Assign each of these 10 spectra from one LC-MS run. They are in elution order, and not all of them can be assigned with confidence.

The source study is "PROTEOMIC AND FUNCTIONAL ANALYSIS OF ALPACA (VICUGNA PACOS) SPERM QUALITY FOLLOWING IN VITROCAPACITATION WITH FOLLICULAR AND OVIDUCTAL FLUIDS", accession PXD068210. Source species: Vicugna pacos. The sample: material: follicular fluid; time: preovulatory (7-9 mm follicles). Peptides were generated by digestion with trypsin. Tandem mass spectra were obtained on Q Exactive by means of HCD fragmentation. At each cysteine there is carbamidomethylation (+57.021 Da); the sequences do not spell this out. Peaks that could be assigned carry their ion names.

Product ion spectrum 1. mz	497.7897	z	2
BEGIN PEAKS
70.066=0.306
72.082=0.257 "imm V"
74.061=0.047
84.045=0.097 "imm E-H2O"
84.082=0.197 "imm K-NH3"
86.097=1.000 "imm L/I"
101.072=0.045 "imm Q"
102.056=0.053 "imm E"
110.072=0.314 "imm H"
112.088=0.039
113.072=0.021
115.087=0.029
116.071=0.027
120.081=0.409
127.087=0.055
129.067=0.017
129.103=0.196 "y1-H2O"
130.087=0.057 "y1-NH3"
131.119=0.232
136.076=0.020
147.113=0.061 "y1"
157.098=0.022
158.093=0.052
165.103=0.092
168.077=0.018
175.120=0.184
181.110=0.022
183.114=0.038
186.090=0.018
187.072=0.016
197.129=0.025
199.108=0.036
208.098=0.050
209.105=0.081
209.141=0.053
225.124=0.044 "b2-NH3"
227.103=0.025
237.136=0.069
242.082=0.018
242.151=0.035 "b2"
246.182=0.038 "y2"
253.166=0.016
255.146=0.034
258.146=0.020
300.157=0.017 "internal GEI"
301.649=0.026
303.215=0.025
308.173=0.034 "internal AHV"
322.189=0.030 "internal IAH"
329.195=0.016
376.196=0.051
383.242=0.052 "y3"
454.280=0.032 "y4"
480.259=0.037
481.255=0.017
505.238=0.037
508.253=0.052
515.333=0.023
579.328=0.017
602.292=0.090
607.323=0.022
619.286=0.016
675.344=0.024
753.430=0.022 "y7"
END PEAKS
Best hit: LQGEIAHVK
Conf.: 50%
Observed mass: 993.565 Da

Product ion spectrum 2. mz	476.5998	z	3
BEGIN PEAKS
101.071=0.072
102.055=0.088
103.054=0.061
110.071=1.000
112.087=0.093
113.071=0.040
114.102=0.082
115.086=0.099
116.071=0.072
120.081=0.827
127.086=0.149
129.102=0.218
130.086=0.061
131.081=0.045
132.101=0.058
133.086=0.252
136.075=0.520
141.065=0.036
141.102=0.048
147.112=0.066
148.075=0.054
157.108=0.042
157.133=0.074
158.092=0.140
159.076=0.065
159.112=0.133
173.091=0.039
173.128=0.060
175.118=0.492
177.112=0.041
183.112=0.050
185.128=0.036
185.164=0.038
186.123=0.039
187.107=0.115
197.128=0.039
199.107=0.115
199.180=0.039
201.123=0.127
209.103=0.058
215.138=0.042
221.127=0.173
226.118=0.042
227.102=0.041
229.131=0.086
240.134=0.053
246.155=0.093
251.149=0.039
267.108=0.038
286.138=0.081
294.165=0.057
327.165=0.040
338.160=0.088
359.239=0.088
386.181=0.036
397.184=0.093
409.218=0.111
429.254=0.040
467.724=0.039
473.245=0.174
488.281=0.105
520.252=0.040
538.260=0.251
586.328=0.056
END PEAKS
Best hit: unidentified
Observed mass: 1426.778 Da

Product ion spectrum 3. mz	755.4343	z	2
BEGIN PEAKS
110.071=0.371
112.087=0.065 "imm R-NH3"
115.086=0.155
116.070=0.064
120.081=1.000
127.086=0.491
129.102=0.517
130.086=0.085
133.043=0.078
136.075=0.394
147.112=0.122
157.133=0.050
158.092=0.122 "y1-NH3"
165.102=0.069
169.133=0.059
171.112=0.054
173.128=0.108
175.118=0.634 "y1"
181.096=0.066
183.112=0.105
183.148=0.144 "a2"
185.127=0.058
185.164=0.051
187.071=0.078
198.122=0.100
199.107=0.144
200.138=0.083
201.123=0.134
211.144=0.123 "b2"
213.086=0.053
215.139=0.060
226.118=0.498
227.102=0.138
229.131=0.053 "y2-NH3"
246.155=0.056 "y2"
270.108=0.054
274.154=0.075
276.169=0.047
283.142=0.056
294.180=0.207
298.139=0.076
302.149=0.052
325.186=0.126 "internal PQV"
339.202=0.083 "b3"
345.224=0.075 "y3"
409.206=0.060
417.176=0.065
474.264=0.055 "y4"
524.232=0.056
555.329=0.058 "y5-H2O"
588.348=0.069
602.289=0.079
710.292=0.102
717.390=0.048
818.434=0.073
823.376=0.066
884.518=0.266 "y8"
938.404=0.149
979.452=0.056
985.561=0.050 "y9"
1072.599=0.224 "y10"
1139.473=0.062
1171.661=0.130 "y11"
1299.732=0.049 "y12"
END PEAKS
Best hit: LPQVSTPTLVEVAR
Conf.: 99%
Mods: none | Cleavages seen: 9 of 13 | Observed mass: 1508.854 Da

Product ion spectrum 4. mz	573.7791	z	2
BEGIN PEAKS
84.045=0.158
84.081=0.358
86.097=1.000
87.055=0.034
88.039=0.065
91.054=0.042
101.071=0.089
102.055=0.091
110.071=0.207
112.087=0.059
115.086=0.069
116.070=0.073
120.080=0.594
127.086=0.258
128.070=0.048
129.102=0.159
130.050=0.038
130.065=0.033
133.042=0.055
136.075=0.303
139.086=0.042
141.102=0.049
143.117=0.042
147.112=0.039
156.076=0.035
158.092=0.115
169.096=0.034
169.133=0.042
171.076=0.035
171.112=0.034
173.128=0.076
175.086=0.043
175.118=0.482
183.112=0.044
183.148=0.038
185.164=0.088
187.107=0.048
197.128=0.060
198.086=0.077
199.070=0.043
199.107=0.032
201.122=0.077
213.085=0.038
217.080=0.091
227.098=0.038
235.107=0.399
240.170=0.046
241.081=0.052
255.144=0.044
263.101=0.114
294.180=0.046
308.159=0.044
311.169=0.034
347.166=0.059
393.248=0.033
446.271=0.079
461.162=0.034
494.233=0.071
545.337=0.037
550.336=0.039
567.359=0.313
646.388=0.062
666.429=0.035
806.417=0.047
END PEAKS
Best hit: none found
Observed mass: 1145.544 Da

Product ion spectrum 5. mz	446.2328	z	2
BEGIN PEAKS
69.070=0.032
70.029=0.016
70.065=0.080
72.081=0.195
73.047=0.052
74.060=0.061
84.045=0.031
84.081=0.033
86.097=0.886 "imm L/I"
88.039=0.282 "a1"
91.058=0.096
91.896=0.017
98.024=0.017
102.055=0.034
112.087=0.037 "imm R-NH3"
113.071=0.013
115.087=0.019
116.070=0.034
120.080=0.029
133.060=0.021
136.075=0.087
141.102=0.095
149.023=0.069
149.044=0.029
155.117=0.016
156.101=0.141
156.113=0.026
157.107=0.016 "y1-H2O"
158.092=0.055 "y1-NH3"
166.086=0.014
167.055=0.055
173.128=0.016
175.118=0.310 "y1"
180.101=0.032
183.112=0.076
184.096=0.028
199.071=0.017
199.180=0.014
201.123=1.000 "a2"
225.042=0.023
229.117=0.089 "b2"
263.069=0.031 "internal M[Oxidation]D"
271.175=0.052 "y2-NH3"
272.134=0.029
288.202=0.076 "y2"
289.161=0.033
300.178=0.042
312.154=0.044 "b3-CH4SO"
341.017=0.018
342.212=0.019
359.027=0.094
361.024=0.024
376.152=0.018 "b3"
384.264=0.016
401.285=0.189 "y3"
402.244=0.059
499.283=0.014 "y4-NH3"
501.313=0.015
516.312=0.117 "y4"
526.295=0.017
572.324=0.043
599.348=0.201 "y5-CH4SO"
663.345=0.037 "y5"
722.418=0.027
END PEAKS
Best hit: DIM[Oxidation]DLLR
Conf.: 80%
Observed mass: 890.451 Da

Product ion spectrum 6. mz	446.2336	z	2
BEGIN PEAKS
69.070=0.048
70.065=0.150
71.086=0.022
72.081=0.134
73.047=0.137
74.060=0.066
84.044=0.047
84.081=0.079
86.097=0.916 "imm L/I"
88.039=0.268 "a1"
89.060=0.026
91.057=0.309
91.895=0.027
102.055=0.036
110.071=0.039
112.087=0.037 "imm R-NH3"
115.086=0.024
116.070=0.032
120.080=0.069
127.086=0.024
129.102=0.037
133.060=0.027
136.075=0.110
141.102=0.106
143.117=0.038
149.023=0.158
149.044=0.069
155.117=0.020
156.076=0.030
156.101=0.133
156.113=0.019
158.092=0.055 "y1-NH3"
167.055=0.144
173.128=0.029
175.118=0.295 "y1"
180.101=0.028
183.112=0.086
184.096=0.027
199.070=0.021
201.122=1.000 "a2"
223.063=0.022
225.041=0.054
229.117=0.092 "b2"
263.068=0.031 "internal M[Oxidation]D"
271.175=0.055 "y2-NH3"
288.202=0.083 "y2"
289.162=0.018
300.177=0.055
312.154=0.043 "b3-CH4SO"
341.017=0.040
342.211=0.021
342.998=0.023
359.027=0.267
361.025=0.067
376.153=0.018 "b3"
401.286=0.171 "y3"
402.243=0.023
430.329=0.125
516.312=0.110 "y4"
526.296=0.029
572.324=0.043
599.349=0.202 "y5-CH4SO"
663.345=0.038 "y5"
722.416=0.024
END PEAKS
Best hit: DIM[Oxidation]DLLR
Conf.: 75%
Observed mass: 890.453 Da

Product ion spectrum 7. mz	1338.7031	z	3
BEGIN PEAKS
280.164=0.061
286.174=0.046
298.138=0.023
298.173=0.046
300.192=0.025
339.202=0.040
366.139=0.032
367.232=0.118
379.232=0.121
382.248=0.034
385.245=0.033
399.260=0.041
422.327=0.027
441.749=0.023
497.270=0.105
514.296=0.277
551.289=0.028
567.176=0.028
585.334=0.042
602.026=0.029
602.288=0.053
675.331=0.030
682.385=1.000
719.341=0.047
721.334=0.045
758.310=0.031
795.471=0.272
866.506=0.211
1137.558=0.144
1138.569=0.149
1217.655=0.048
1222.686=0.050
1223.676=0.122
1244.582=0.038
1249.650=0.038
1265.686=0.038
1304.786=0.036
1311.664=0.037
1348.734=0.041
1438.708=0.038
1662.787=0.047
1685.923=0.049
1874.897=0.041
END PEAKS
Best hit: no reliable match
Observed mass: 4013.087 Da

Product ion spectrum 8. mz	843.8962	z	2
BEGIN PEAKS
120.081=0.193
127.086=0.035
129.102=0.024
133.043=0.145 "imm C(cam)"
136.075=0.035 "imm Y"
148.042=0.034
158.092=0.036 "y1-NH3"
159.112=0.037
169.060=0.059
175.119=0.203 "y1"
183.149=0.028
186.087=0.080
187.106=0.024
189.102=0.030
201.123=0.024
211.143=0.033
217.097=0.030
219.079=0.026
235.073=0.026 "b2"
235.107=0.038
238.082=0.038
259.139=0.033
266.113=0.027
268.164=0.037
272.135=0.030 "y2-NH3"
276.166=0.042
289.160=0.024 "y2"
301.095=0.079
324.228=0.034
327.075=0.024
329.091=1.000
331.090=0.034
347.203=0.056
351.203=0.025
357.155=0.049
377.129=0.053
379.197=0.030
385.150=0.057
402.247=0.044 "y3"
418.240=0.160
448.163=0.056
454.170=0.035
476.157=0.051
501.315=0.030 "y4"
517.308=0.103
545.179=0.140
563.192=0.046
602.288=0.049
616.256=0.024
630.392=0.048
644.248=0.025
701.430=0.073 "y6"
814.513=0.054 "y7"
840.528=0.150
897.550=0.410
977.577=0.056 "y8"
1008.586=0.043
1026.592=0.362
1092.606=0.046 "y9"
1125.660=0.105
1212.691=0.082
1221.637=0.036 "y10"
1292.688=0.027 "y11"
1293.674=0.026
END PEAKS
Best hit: M[Oxidation]SCAEDYLSLVLNR
Conf.: 90%
Mods: oxidation on M1 | Cleavages seen: 11 of 13 | Observed mass: 1685.778 Da

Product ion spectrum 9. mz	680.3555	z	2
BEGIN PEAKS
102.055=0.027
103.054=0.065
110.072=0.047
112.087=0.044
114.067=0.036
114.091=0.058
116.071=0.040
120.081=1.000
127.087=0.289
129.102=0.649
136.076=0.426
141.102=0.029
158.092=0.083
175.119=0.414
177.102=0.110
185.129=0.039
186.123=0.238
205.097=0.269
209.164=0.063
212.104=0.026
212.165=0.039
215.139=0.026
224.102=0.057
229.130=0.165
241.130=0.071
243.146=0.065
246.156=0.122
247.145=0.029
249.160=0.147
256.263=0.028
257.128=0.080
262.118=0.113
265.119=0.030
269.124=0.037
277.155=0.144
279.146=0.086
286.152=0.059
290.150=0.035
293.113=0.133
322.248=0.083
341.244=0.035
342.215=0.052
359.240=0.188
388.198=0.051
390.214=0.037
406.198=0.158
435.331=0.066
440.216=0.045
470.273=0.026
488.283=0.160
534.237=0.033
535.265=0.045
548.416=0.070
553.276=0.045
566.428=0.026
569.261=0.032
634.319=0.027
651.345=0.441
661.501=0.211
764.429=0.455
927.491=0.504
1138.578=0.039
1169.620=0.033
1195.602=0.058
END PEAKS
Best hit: no peptide assigned
Observed mass: 1358.696 Da

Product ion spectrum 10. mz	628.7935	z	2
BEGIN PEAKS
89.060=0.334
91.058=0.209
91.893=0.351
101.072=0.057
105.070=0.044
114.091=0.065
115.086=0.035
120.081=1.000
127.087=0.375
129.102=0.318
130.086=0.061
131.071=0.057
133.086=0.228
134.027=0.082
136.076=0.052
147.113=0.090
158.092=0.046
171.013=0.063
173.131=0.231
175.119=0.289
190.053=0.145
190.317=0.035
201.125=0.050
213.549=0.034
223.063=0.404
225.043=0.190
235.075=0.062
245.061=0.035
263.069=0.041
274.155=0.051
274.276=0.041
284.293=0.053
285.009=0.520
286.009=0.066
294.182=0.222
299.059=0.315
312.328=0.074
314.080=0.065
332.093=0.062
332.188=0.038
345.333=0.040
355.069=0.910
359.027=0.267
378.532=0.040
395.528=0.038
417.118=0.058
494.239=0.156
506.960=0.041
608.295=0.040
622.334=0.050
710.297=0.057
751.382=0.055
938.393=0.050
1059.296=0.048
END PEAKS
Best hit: unidentified
Observed mass: 1255.572 Da